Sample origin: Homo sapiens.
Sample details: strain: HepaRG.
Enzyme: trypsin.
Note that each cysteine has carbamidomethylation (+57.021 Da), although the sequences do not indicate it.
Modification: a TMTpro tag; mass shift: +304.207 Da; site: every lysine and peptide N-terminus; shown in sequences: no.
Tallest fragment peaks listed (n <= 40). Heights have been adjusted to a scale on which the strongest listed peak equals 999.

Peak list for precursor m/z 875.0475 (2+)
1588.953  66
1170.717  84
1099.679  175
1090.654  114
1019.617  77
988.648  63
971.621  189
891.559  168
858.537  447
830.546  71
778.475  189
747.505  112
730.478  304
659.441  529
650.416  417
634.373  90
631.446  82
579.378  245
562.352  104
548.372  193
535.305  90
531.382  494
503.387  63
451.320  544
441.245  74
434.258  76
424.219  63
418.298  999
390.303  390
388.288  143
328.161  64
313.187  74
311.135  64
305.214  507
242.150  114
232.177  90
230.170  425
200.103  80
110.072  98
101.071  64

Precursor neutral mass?
1748.080 Da, where the mass equals 2 times (m/z − 1.00728).

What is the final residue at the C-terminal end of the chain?
K, lysine.

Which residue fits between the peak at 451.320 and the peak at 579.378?
A gap of 128.058 fits glutamine (Q), residue mass 128.059.

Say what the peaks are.
451.320 is y1, 579.378 is y2, 650.416 is y3, 778.475 is y4, 891.559 is y5, 1019.617 is y6, 1090.654 is y7, 418.298 is b1, 531.382 is b2, 659.441 is b3, 730.478 is b4, 858.537 is b5, 971.621 is b6, 1099.679 is b7, 1170.717 is b8, 562.352 is y2-NH3, 390.303 is a1, 503.387 is a2, 631.446 is a3, 830.546 is a5, 200.103 is QA internal, 242.150 is LQ internal, 313.187 is LQA internal, 328.161 is QAQ internal, 441.245 is LQAQ internal, 101.071 is imm(Q), 305.214 is whole tag

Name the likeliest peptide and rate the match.
LLQAQLQAQK (confidence 99%)

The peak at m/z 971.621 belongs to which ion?
You are looking at b6 at m/z 971.621, which corresponds to the first 6 residues (LLQAQL), charge 1+.

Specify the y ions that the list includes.
y1, y2, y3, y4, y5, y6 and y7.

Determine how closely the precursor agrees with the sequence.
Expected m/z 875.0476; deviation -0.1 ppm.

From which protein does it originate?
Pre-B-cell leukemia transcription factor-interacting protein 1 (PBXIP1, Q96AQ6), residues 284 to 293.